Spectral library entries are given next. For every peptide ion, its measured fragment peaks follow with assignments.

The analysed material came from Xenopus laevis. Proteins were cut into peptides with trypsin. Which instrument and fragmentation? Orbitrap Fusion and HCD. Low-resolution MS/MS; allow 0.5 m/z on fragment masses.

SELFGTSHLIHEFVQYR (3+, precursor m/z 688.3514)
(129.05, 435)  (130.04, 133)  (136.06, 170)[immonium Y]  (175.11, 174)[y1]  (187.12, 155)
(189.09, 566)[a2]  (201.15, 119)  (217.07, 999)[b2]  (218.13, 140)  (227.04, 142)
(233.24, 232)  (244.17, 113)  (319.08, 87)  (330.10, 318)[b3]  (331.18, 90)
(338.16, 76)[y2]  (365.06, 92)  (383.14, 90)  (466.25, 143)[y3]  (471.23, 72)
(474.65, 78)  (489.47, 149)  (490.34, 106)  (496.14, 150)  (514.40, 81)
(529.74, 167)[y13+++]  (541.52, 91)  (565.23, 93)[y4]  (573.05, 139)  (578.97, 104)
(616.53, 151)[y15+++]  (644.21, 181)  (659.56, 142)[y16+++]  (671.46, 246)[y10++]  (712.38, 160)[y5]
(713.39, 159)  (715.37, 313)[y11++]  (785.12, 192)  (794.05, 793)[y13++]  (794.86, 289)
(841.33, 309)[y6]  (858.40, 145)[y14-H2O++]  (859.27, 171)[b8]  (867.67, 910)[y14++]  (868.41, 387)
(869.55, 123)  (907.96, 174)  (924.17, 352)[y15++]  (925.06, 222)  (978.37, 415)[y7]
(979.38, 279)[y7 iso1]  (988.61, 144)[y16++]  (1022.50, 92)  (1091.55, 278)[y8]  (1092.57, 216)[y8 iso1]
(1093.56, 96)  (1136.64, 93)  (1146.58, 62)  (1172.48, 67)  (1204.56, 161)[y9]
(1205.51, 173)  (1206.63, 74)  (1219.53, 64)  (1341.83, 55)[y10]
Probability: 0.99

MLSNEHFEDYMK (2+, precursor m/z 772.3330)
(129.07, 899)[y1-H2O]  (130.06, 532)  (136.06, 388)[immonium Y]  (147.07, 855)[y1]  (172.08, 226)
(175.16, 235)  (201.17, 162)  (217.10, 999)[a2]  (218.14, 192)  (244.16, 186)
(245.05, 346)[b2]  (278.15, 236)[y2]  (310.13, 369)  (311.22, 145)  (331.16, 116)
(332.13, 152)[b3]  (361.17, 136)  (397.19, 129)  (413.43, 131)  (441.19, 282)[y3]
(442.25, 120)  (485.30, 123)[y7++]  (494.19, 121)  (496.30, 163)  (513.32, 116)
(514.17, 141)  (529.20, 116)  (556.14, 179)[y4]  (557.26, 143)  (641.37, 137)
(650.36, 387)[y10++]  (651.21, 189)  (658.24, 128)  (667.17, 133)  (685.23, 135)[y5]
(708.35, 265)  (738.82, 260)  (740.03, 289)  (832.37, 341)[y6]  (833.46, 142)[y6 iso1]
(834.43, 122)  (859.32, 256)[b7]  (860.36, 141)[b7 iso1]  (871.28, 120)  (969.43, 366)[y7]
(970.37, 250)  (1022.38, 196)  (1025.52, 412)  (1026.44, 195)  (1027.52, 145)
(1052.06, 167)  (1099.43, 135)  (1103.47, 281)[b9]  (1104.47, 230)[b9 iso1]  (1105.44, 116)
(1142.56, 168)  (1212.52, 140)[y9]  (1233.65, 170)  (1234.52, 176)  (1266.41, 209)[b10]
(1268.53, 126)  (1299.49, 392)[y10]  (1300.49, 265)[y10 iso1]  (1301.51, 129)
Probability: 0.99